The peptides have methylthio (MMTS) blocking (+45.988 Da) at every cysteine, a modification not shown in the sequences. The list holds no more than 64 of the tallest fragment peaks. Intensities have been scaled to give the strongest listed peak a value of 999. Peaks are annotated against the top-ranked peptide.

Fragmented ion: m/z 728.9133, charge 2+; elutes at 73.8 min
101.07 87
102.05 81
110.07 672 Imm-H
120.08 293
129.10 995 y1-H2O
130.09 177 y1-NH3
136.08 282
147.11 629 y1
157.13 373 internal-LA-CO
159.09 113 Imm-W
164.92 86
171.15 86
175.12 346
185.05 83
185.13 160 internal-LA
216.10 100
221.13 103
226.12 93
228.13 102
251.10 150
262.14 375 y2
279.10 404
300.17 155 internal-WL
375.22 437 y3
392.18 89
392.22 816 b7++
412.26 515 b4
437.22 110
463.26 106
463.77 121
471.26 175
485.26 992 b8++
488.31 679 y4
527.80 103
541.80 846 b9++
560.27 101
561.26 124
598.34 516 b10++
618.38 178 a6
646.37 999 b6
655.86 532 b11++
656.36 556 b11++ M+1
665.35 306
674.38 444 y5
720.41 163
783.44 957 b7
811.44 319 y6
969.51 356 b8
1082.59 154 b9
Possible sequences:
1. RLAAPHHWLLDK, probability 99%
Mods: none
Molecular formula: C68H105N21O15
Calculated mass: 1455.8099 Da
Explained intensity: 78%
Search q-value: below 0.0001
Protein: Small ribosomal subunit protein eS4B (RPS4B, P0CX36)
Measured neutral mass: 1455.812 Da
Order taken from the database: R1-A4, P5-H6

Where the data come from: Taxonomy: Saccharomyces cerevisiae. The sample: material: whole cell lysate, affinity pulldown eluate; medium: YPD; time: mid-exponential phase. The proteins underwent trypsin digestion. Acquisition was done on Q Exactive.